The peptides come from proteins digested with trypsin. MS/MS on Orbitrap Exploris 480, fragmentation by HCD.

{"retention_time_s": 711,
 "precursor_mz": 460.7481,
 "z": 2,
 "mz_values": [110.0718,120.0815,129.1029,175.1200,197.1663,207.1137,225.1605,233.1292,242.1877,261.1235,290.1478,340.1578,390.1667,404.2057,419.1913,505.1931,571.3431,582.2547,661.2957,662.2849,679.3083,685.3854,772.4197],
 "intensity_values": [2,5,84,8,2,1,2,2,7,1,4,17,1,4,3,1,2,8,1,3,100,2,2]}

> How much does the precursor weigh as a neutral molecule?
In daltons, 919.482, from (m/z − 1.00728) × 2.

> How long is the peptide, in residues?
A total of 7 residues.

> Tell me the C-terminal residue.
Residue: arginine (R).

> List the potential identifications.
LKPYEDR (0.99)

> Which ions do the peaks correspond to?
175.1200 (y1), 225.1605 (b2-NH3), 233.1292 (int PY-CO), 242.1877 (b2), 261.1235 (int PY), 290.1478 (y2), 340.1578 (y5 2+), 390.1667 (int PYE), 404.2057 (y6 2+), 419.1913 (y3), 505.1931 (int PYED), 582.2547 (y4), 661.2957 (y5-H2O), 662.2849 (y5-NH3), 679.3083 (y5)

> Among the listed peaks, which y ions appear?
y1, y2, y3, y4, y5 and y6.